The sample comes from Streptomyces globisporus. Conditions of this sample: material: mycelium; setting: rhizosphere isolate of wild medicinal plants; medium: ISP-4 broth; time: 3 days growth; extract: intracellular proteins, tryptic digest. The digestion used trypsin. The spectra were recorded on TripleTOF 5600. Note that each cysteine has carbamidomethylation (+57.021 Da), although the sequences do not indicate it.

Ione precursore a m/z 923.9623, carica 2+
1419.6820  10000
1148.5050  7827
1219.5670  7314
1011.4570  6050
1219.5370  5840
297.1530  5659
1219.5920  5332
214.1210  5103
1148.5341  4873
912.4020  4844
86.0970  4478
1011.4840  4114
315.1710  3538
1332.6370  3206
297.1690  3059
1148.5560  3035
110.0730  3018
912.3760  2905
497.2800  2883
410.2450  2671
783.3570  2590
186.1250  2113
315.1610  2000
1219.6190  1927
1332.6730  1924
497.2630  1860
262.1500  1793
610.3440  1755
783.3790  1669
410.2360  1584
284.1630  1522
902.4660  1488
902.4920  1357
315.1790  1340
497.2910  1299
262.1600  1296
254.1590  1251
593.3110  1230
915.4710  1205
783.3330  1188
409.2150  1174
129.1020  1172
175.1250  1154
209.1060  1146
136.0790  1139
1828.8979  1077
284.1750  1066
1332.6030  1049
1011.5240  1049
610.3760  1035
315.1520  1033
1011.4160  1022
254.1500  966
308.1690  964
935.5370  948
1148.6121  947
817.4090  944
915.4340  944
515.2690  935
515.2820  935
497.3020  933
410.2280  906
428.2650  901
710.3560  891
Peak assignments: 262.1500: y(2), 783.3570: y(6), 912.4020: y(7), 1011.4840: y(8), 1148.5341: y(9), 1219.5670: y(10), 1332.6370: y(11), 1419.6820: y(12), 710.3560: y(12)++, 817.4090: y(14)++, 214.1210: b(2), 315.1710: b(3), 515.2820: b(5), 935.5370: b(9), 297.1530: b(3)-H2O, 410.2360: b(4)-H2O, 497.2800: b(5)-H2O, 610.3440: b(6)-H2O, 186.1250: a(2), 915.4710: parent-NH3++, 308.1690: internal AHV, 86.0970: immonium L/I, 110.0730: immonium H
Interpretation: [Carbamyl]-GITISIAHVEYQTESR
Confidence: 65%
Close rivals: something unlisted - 35%